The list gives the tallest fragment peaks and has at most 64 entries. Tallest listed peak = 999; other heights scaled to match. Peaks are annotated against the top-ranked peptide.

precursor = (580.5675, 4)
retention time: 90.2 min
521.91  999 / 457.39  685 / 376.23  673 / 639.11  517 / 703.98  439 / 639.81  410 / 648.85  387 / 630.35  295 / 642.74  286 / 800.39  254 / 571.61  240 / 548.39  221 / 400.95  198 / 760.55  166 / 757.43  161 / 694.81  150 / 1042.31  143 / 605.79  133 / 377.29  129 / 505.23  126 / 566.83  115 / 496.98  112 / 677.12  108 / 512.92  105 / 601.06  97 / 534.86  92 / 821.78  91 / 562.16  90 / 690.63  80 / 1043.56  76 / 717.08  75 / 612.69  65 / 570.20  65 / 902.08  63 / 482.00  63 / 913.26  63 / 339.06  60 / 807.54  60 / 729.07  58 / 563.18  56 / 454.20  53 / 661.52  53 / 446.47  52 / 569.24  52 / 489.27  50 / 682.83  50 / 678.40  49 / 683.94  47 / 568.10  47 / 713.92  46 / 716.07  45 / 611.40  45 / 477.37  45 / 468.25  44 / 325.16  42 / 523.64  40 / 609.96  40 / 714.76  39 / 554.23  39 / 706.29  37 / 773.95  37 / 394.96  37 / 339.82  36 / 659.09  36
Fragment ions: 376.23 (y1), 377.29 (y1 iso1), 457.39 (b7++), 505.23 (y2), 512.92 (b8-H2O++), 521.91 (b8++), 562.16 (y3), 630.35 (y9-H2O++), 639.11 (y9++), 694.81 (y10-H2O++), 703.98 (y10++), 757.43 (b12++), 760.55 (y11++), 800.39 (b6), 821.78 (b13++)
Proposed peptide: (tmt)-LTVADALEPVQFEDGEK(tmt)
Chance of being right: 99%
Mods: a TMT 6/10/11-plex tag on the N-terminus and a TMT 6/10/11-plex tag on K17
Calculated monoisotopic mass: 2318.2411 Da
Share of listed intensity explained: 53%
Bond coverage: 8 of 16
Protein match: cAMP-dependent protein kinase type I-beta regulatory subunit (Prkar1b, P12849)
Species: Mus musculus

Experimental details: The material is from Mus musculus. Proteolysis was carried out with trypsin. Peptide fragmentation: CID. Fragment masses are of low resolution, good to about 0.5 m/z.